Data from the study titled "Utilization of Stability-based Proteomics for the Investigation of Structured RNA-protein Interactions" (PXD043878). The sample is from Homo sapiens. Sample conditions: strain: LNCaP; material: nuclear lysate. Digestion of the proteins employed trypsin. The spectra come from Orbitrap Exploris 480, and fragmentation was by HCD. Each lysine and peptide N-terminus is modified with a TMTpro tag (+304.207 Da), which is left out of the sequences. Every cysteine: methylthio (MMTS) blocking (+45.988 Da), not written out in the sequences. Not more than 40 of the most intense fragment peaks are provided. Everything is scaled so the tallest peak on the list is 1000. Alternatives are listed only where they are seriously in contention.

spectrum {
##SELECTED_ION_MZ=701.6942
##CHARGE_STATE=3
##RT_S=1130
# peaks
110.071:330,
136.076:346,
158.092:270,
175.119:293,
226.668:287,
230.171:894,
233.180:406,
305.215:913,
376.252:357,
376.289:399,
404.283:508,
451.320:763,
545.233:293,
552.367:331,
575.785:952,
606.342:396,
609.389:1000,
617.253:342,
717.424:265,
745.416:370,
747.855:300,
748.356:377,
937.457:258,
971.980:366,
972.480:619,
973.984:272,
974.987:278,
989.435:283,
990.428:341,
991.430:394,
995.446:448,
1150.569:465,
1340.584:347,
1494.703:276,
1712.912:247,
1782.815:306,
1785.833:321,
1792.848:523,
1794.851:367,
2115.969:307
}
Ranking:
1) VSDREGSDATGDGTK | 90%
Modified residues: only the fixed ones; Formula: C73[13C]14H145N21[15N]4O34; Calculated monoisotopic mass: 2102.0737 Da; Bond coverage: 6 of 14; Source protein: Asparagine--tRNA ligase, cytoplasmic (NARS1, O43776); Taxon: Homo sapiens; Measured neutral mass: 2102.061 Da; Peptide ends: one end was not made by the enzyme; Residues the ladder does not order: S2-D3, R4-D8, A9-D12
Annotation:
305.215	whole tag
376.289	a1
404.283	b1
451.320	y1
552.367	y2
575.785	b8++
606.342	b3
609.389	y3
745.416	b4-NH3
747.855	b12++
748.356	b12++ isotope
1150.569	b8
1494.703	b12